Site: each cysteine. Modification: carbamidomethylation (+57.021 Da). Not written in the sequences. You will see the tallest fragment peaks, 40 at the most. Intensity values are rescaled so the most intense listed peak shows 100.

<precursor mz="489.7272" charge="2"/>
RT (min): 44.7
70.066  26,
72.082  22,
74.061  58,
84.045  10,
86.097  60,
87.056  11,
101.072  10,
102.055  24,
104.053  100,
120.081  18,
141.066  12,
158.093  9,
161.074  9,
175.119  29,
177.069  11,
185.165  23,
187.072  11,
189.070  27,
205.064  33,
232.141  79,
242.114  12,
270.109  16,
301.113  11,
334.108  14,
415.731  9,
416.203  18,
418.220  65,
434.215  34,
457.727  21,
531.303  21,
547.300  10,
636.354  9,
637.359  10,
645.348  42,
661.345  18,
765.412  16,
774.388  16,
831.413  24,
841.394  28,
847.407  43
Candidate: M[Oxidation]GENIWGR (99%)
Molecular formula: C41H63N13O13S; Explained intensity: 61%; Bond coverage: 7 of 7; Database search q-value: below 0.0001; Order not shown by the fragments: none
Ion assignments: 84.05: immonium E-H2O, 86.10: immonium L/I, 87.06: immonium N, 102.06: immonium E, 104.05: immonium M, 141.07: b2-CH4SO, 158.09: y1-NH3, 175.12: y1, 177.07: a2, 187.07: GE internal, 205.06: b2, 232.14: y2, 270.11: b3-CH4SO, 301.11: GEN internal, 334.11: b3, 418.22: y3, 457.73: prec-CH4SO²⁺, 531.30: y4, 645.35: y5, 774.39: y6, 831.41: y7

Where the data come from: Derived from Paracoccus denitrificans PD1222. Recorded for this sample: strain: PD1222; material: cells; time: mid-exponential phase; extract: SDS lysate, tryptic peptides (SP3). Peptides were produced with trypsin as the protease. These spectra were measured on Q Exactive.